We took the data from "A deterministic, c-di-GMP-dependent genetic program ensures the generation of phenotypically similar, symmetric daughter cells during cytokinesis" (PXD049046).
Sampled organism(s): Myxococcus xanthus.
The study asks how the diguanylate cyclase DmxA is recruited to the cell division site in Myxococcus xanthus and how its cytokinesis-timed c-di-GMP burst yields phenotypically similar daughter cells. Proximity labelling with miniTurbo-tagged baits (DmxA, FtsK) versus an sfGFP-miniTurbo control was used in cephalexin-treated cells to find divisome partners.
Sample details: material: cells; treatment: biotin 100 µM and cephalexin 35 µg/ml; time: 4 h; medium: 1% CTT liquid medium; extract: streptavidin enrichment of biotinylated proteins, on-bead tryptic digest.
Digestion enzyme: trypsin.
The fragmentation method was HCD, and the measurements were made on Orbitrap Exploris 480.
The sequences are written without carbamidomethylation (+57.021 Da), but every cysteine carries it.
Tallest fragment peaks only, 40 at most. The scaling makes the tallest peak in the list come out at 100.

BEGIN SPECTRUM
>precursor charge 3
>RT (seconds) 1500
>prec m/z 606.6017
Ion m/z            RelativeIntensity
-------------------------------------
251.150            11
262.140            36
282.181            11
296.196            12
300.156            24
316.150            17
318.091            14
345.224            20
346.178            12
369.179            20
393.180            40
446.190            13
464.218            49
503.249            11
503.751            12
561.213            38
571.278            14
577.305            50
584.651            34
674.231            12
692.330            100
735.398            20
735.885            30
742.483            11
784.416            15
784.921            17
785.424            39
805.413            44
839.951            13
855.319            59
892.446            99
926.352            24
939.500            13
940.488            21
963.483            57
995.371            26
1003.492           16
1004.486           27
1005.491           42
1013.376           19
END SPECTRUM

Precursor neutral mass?
In daltons, 1816.783, from (m/z − 1.00728) × 3.

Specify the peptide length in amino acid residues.
16 amino acid residues.

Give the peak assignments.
{"262.140": "y2", "300.156": "internal-DLA", "316.150": "internal-SID", "318.091": "internal-SDD", "393.180": "y3", "446.190": "b4", "464.218": "y4", "561.213": "b5", "577.305": "y5", "692.330": "y6", "805.413": "y7", "855.319": "b7", "892.446": "y8", "926.352": "b8", "963.483": "y9", "995.371": "b9-H2O"}

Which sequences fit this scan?
DKSDDMYASIDLAMDK (confident)

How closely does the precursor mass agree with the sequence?
The calculated m/z comes out at 606.6026, for an error of -1.5 ppm.

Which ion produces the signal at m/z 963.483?
It is y9 at m/z 963.483: the last 9 residues (ASIDLAMDK), charge 1+.

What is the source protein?
Ribosome hibernation promoting factor (hpf, A0AAE6FWH8), residues 65 to 80; it is shared, with other genes numbering 1.

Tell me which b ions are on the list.
b4, b5, b7 and b8.